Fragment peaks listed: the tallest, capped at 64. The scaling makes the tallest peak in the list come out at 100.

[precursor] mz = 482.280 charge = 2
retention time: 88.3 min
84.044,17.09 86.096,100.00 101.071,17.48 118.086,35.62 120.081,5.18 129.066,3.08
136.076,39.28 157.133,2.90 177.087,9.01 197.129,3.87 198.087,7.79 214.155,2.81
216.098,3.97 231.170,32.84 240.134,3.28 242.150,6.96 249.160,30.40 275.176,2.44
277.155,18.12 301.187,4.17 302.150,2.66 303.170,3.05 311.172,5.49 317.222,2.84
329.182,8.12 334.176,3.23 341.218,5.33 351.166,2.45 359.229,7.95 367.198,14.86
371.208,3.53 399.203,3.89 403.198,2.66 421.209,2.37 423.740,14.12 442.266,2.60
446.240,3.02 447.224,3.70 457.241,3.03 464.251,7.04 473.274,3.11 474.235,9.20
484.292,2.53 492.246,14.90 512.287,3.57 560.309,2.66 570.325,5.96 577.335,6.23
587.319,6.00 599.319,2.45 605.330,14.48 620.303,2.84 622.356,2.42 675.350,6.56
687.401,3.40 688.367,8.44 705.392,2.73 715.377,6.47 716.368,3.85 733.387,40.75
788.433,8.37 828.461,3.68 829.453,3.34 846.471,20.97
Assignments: y1 +V at 118.086; y2 +L at 231.170; y3 +Q at 359.229; y7 at 687.401; b2 +YL at 277.155; b3 +G at 334.176; b4 +S at 421.209; b5 +A at 492.246; b6 +I at 605.330; b7 +Q at 733.387; b8 +L at 846.471; y3-H2O at 341.218; b4-H2O at 403.198; b5-H2O at 474.235; b6-H2O at 587.319; b7-H2O at 715.377; b7-NH3 at 716.368; b8-H2O at 828.461; b8-NH3 at 829.453; a2 at 249.160; a5 at 464.251; a6 at 577.335; a7 at 705.392; p-H2O^2 at 473.274; internal GSA-H2O at 198.087; internal IQ-CO at 214.155; internal GSA at 216.098; internal IQ at 242.150; internal LGSA at 329.182; Q-NH3 immonium at 84.044; L/I immonium at 86.096; Q immonium at 101.071; Y immonium at 136.076
Possible identities: {"YLGSAIQLV": "99%"}
Mods: none | Calculated mass: 962.5437 Da | Matched intensity: 77% | Bonds covered: 7 of 8 | Species: Homo sapiens | Neutral mass: 962.545 Da | Residues the ladder does not order: Y1-L2

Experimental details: Species sampled: Homo sapiens. Sample conditions: run type: fraction series; strain: SK-N-MC expressing HLA-A*02:01; material: cells; health: Ewing sarcoma; treatment: interferon gamma; dose: 100 IU/mL; time: 24 h; extract: HLA class I peptides (bb7.2 immunoprecipitation); fraction: 6. The experiment did not involve protease digestion of the sample. Mass spectrometer Orbitrap Fusion, fragmentation HCD.